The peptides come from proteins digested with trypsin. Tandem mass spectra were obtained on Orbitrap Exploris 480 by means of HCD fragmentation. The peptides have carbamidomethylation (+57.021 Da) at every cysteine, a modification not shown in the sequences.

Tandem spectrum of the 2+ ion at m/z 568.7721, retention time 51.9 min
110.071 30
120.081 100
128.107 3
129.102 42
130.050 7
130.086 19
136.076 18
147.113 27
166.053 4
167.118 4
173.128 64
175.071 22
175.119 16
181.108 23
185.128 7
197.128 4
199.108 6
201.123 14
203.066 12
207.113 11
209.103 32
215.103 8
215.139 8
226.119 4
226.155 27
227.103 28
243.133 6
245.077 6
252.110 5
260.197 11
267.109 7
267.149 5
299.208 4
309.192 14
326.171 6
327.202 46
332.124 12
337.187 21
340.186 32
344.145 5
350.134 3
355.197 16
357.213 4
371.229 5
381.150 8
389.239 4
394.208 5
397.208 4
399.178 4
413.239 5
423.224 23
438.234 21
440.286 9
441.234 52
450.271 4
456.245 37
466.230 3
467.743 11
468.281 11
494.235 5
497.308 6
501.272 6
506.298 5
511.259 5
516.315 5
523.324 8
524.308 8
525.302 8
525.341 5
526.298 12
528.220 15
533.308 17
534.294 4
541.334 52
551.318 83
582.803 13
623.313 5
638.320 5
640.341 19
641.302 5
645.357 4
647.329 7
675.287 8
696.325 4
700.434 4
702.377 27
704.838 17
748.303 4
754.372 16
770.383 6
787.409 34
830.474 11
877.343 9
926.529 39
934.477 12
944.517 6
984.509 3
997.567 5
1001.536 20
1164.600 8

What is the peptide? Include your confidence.
DSFFNHEIK [99%]

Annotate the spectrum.
110.071 imm(H) | 120.081 imm(F) | 129.102 y1-H2O | 130.086 y1-NH3 | 147.113 y1 | 175.071 a2 | 203.066 b2 | 260.197 y2 | 332.124 b3-H2O | 350.134 b3 | 371.229 y3-H2O | 381.150 internal-NHE | 389.239 y3 | 394.208 y6²⁺ | 399.178 internal-FNH | 467.743 y7²⁺ | 494.235 internal-NHEI | 511.259 y8²⁺ | 526.298 y4 | 528.220 internal-FNHE | 623.313 y5-NH3 | 640.341 y5 | 748.303 b6 | 770.383 y6-NH3 | 787.409 y6 | 877.343 b7 | 934.477 y7